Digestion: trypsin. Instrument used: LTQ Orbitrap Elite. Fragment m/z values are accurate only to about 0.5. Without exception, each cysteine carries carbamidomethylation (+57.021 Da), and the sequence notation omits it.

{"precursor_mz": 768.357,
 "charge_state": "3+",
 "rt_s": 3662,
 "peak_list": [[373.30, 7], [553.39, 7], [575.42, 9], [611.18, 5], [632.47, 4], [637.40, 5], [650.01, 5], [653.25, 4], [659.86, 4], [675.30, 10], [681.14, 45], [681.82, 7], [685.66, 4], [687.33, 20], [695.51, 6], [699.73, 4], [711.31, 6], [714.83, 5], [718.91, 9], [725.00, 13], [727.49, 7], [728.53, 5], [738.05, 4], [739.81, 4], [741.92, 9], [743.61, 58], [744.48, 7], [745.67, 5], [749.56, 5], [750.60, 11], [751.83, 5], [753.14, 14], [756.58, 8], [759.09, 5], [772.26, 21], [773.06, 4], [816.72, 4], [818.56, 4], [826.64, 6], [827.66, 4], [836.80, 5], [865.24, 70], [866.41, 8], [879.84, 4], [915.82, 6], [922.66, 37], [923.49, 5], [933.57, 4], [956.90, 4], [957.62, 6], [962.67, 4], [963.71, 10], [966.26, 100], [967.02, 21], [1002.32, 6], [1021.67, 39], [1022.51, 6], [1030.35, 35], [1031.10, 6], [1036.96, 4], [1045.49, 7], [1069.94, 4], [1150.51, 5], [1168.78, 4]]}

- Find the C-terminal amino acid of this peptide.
  The residue is arginine (R).

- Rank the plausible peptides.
    MLQSDGEGPPAAWHVFEEFR - very strong

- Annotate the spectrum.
  966.26 y17(2+), 865.24 y15(2+), 743.61 y12(2+), 922.66 y16(2+), 1030.35 y18(2+), 772.26 y13(2+), 687.33 y18(3+), 725.00 y19(3+), 963.71 y7, 575.42 b5, 718.91 y19-18(3+), 727.49 y5, 373.30 b3, 826.64 y6, 827.66 y6 13C, 632.47 b6, 818.56 b8

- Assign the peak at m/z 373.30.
  The peak at m/z 373.30 is b3: the first 3 residues (MLQ), charge 1+.

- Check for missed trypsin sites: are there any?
  Count: 0.

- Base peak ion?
  Ion: y17(2+). m/z: 966.26. Corresponds to the last 17 residues (SDGEGPPAAWHVFEEFR), charge 2+.

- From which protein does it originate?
  Pentacotripeptide-repeat region of PRORP domain-containing protein (Tb06.26G9.920, Q587A6), residues 33 to 52 (shared; other genes: 1).